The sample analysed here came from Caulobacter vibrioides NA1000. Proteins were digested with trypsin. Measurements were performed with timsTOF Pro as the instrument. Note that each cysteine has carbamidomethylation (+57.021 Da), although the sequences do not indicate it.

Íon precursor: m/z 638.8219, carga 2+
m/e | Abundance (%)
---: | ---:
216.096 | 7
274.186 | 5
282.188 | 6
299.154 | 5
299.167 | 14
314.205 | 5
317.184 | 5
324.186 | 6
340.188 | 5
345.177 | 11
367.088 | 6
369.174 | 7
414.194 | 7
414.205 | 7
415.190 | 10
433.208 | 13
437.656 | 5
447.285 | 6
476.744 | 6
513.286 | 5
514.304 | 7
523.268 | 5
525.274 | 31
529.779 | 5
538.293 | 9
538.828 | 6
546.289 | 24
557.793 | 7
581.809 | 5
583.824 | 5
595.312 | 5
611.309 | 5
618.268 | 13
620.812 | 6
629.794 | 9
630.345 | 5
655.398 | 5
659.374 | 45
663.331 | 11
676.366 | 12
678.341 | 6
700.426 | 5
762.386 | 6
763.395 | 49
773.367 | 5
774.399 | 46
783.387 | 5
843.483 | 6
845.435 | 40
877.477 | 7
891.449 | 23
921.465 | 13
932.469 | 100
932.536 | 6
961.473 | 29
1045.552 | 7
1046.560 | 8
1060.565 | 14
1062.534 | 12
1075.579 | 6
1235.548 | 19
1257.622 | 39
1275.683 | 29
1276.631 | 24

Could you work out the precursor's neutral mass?
1275.629 Da, which is the difference m/z − 1.00728 multiplied by 2.

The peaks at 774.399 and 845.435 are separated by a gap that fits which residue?
The gap is 71.036, which matches alanine (A), residue mass 71.037.

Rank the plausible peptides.
SGSLSADLLEER
Match confidence: confident

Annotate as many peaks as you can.
317.184 → a4
345.177 → b4
414.194 → b5-H2O
415.190 → y3-H2O
433.208 → y3
546.289 → y4
557.793 → y10-H2O^2
595.312 → y11^2
618.268 → b7
659.374 → y5
774.399 → y6
845.435 → y7
932.469 → y8
1045.552 → y9
1046.560 → y9+i
1276.631 → precursor